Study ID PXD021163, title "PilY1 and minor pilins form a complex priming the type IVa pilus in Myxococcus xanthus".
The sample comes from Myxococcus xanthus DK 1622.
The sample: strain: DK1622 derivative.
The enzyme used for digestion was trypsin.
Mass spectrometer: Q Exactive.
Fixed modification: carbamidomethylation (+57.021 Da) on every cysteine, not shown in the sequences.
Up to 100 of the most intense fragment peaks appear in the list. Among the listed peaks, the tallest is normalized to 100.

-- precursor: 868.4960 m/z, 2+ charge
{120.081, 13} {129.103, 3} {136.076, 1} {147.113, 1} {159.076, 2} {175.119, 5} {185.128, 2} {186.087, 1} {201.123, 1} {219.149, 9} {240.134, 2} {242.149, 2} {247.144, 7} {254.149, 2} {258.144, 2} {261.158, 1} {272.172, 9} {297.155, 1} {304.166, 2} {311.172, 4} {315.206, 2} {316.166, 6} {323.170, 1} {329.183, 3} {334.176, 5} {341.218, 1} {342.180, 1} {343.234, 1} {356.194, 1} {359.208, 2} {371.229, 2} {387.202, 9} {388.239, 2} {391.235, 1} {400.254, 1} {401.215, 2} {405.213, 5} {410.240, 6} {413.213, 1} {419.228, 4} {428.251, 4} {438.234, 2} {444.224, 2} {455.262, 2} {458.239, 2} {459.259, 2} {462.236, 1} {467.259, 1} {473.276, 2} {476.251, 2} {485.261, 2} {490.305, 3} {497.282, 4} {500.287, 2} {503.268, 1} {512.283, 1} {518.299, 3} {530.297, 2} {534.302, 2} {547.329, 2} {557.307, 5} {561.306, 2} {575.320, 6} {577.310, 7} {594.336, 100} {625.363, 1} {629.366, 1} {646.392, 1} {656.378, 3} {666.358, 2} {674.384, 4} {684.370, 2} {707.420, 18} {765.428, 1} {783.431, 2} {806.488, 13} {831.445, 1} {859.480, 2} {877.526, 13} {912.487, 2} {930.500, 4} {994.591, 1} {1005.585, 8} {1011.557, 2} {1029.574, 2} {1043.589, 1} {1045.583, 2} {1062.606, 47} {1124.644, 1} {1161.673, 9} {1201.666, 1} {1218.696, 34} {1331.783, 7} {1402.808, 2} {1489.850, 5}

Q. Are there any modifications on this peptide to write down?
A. No modifications to list.

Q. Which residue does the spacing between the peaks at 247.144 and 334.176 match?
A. A difference of 87.032 is observed; it matches serine (S), residue mass 87.032.

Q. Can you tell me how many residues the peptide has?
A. 17 residues in total.

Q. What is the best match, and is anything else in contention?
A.
#1 FVSALGVGQAVLPPQPR | 0.99

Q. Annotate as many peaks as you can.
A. 120.08 F immonium; 159.08 internal SA; 175.12 y1; 185.13 internal AL; 186.09 internal GQ; 219.15 a2; 240.13 internal VSA-18; 242.15 internal ALG; 247.14 b2; 258.14 internal VSA; 272.17 y2; 316.17 b3-18; 323.17 internal PPQ; 329.18 internal SALG; 334.18 b3; 341.22 internal ALGV; 342.18 internal GVGQ; 356.19 internal VGQA; 371.23 internal VSAL; 387.20 b4-18; 405.21 b4; 490.31 a5; 497.28 y4; 500.29 b5-18; 518.30 b5; 557.31 b6-18; 575.32 b6; 577.31 y5-17; 594.34 y5; 646.39 a7; 656.38 b7-18; 674.38 b7; 707.42 y6; 806.49 y7; 877.53 y8; 912.49 b10-18; 930.50 b10; 1005.59 y9; 1011.56 b11-18; 1029.57 b11; 1045.58 y10-17; 1062.61 y10; 1124.64 b12-18; 1161.67 y11; 1201.67 y12-17; 1218.70 y12; 1331.78 y13; 1402.81 y14; 1489.85 y15

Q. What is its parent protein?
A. N-succinylarginine dihydrolase (astB, Q1DDF6), residues 49 to 65.

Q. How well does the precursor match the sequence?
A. Theory gives m/z 868.4963; the error is then -0.4 ppm.